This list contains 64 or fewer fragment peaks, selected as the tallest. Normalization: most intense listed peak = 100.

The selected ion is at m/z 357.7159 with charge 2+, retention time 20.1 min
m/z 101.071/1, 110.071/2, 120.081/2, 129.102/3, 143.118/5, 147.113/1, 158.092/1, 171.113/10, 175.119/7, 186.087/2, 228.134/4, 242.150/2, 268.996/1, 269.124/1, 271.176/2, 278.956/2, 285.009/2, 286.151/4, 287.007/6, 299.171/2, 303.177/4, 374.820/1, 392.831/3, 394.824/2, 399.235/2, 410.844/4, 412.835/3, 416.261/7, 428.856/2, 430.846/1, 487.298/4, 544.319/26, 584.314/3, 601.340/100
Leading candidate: LGGRSPK
Confidence: 75%
Other candidates: LGALGGAR - 15%
Measured neutral mass: 713.417 Da
Assigned peaks (top candidate):
147.113 y(1)
487.298 y(4)
544.319 y(5)
601.340 y(6)
171.113 b(2)
228.134 b(3)
129.102 y(1)-H2O
584.314 y(6)-NH3
143.118 a(2)

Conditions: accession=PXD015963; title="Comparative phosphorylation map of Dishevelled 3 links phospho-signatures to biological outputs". Organism: Homo sapiens. Sample details: strain: HEK293T; material: cells, anti-FLAG immunoprecipitate (DVL3 gel band); genotype: FLAG-DVL3 overexpression; treatment: CK2α co-expression; extract: unenriched digest. Enzyme used for proteolysis: trypsin. Instrument used: LTQ Orbitrap Elite. Fragmentation used: HCD.